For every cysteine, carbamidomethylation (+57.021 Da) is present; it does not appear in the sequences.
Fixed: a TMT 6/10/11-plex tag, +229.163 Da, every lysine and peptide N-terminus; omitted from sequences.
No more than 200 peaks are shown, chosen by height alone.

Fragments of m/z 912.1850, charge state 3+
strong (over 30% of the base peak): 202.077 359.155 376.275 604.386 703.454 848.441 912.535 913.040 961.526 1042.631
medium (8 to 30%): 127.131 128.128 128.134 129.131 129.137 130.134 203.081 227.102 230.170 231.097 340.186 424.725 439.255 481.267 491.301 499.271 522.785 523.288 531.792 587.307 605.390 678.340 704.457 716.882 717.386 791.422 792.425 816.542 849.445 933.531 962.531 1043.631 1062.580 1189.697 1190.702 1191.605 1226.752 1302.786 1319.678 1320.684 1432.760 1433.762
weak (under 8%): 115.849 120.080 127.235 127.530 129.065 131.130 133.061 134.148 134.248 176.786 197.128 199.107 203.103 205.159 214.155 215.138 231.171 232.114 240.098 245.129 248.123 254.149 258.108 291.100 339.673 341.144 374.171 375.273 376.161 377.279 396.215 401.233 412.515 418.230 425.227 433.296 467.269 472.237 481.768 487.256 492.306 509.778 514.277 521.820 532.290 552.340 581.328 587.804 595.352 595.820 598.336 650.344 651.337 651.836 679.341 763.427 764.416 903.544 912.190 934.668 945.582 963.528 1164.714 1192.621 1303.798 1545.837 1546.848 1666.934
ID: GNYNLGITEQIIFPEIVIDK
ID confidence: very strong, 99%
Modifications: only the fixed ones
Elemental formula: C121[13C]8H206N26[15N]2O36
Precursor mass error: -1.0 ppm
Share of listed intensity explained: 66%
Neutral mass: 2733.533 Da
Order taken from the database: G1-N2, Y3-N4
Annotated peaks: 120.080 is imm. F, 127.131 is tag reporter, 128.128 is tag reporter, 128.134 is tag reporter, 129.131 is tag reporter, 129.137 is tag reporter, 130.134 is tag reporter, 131.130 is tag reporter, 197.128 is internal IT-H2O, 199.107 is internal PE-CO, 203.103 is internal TE-CO, 215.138 is internal IT, 227.102 is internal PE, 230.170 is whole tag, 231.097 is internal TE, 231.171 is whole tag isotope, 240.098 is internal EQ-H2O, 245.129 is internal FP, 258.108 is internal EQ, 340.186 is internal PEI, 341.144 is internal TEQ-H2O, 359.155 is internal TEQ, 374.171 is internal FPE, 376.275 is y1, 377.279 is y1 isotope, 401.233 is b2, 439.255 is internal PEIV, 472.237 is internal ITEQ, 487.256 is internal IFPE, 491.301 is y2, 492.306 is y2 isotope, 521.820 is y7++, 552.340 is internal PEIVI, 595.352 is y8++, 604.386 is y3, 605.390 is y3 isotope, 650.344 is a4, 678.340 is b4, 679.341 is b4 isotope, 703.454 is y4, 704.457 is y4 isotope, 763.427 is a5, 791.422 is b5, 792.425 is b5 isotope, 816.542 is y5, 848.441 is b6, 849.445 is b6 isotope, 933.531 is a7, 945.582 is y6, 961.526 is b7, 962.531 is b7 isotope, 963.528 is b7 2nd isotope, 1042.631 is y7, 1043.631 is y7 isotope, 1062.580 is b8, 1189.697 is y8, 1190.702 is y8 isotope, 1191.605 is b9, 1302.786 is y9, 1303.798 is y9 isotope, 1319.678 is b10, 1320.684 is b10 isotope, 1432.760 is b11, 1433.762 is b11 isotope, 1545.837 is b12, 1546.848 is b12 isotope

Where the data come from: Sample species: Chryseobacterium sp. P567. Sample conditions: strain: WX1; material: cells; time: 24 h; medium: doxycycline degradation medium. Digestion of the proteins employed trypsin. Instrument and fragmentation method: Orbitrap Exploris 480, HCD.